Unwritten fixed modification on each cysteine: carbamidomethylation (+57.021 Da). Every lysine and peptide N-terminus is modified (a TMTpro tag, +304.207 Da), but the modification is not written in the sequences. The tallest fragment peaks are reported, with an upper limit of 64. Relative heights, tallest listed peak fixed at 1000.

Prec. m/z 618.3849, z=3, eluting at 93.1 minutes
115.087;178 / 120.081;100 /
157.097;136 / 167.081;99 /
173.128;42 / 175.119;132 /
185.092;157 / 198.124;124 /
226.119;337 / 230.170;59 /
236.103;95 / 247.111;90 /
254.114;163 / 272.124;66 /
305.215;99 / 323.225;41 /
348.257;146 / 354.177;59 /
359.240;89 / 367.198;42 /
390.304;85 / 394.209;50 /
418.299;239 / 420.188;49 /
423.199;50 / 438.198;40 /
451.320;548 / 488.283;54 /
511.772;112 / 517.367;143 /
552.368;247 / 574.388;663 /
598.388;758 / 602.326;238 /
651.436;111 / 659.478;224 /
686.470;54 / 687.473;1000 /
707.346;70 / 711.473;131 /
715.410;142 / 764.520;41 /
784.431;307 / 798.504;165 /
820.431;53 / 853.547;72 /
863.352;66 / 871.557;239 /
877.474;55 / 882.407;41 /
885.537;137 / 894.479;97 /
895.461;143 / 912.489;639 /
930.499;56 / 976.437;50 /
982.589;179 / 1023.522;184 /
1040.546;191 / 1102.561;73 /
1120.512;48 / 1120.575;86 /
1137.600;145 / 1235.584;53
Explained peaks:
451.320,y1 +K
598.388,y2 +F
711.473,y3 +L
798.504,y4 +S
885.537,y5 +S
982.589,y6 +P
418.299,b1 +I
517.367,b2 +V
574.388,b3 +G
687.473,b4 +I
871.557,b6 +PS
853.547,b6-H2O
390.304,a1
659.478,a4
157.097,int(VG)
167.081,int(PS-H2O)
185.092,int(PS)
254.114,int(SPS-H2O)
272.124,int(SPS)
120.081,immonium F
305.215,cleaved tag
Sequences that fit:
1. IVGIPSPSSLFK	99%
PTMs: only the fixed ones | Molecular formula: C75[13C]14H147N15[15N]4O22 | Theoretical neutral mass: 1852.1319 Da | Backbone bonds with an ion: 10 of 11 | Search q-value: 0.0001 | Observed mass: 1852.133 Da

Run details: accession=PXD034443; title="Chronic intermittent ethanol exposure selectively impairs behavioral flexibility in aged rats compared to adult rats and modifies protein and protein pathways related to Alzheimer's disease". Source species: Rattus norvegicus. The sample: material: hippocampus; time: aged (70 weeks old at start); tmt mix: ethanol gavage and water gavage rats; fraction: 3. Digestion of the proteins employed trypsin. The mass spectrometer was Q Exactive HF.